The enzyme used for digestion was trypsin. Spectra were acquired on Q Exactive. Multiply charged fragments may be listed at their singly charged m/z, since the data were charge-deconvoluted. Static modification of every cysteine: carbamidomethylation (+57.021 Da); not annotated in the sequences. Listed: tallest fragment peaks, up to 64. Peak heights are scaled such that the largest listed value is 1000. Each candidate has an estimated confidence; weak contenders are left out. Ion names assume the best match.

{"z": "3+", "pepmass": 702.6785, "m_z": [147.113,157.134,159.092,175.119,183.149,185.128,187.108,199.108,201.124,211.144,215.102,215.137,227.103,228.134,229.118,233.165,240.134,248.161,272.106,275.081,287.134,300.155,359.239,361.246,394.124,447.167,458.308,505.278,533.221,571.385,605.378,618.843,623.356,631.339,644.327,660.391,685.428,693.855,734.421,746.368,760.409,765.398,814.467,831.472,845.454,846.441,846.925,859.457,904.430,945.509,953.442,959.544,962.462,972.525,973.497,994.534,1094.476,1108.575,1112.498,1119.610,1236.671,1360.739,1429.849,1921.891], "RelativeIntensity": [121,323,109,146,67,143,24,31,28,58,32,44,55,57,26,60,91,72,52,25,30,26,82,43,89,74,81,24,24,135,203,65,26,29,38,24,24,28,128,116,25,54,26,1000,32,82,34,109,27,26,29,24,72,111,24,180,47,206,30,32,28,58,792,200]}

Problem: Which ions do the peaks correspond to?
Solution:
175.119,y1
359.239,y3
458.308,y4
605.378,y5
734.421,y6
831.472,y7
994.534,y8
1108.575,y9
1236.671,y10
618.843,y10^2
1921.891,y15
185.128,b2
300.155,b3
1112.498,b9
1094.476,b9-H2O
157.134,a2
199.108,PE-CO internal
201.124,LD-CO internal
227.103,PE internal
229.118,LD internal
394.124,DDY internal

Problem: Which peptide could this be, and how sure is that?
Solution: ALDDYYEKNYPEFVALR
ID confidence: 0.99
Close rivals: none close

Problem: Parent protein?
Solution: H(+)-transporting two-sector ATPase (NEMVEDRAFT_v1g246966, A7SRN1), residues 458 to 474.

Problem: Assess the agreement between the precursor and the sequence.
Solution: A theoretical m/z of 702.6775 puts the error at +1.5 ppm.

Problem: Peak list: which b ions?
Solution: b2, b3 and b9.

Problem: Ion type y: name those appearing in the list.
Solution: y1, y3, y4, y5, y6, y7, y8, y9, y10 and y15.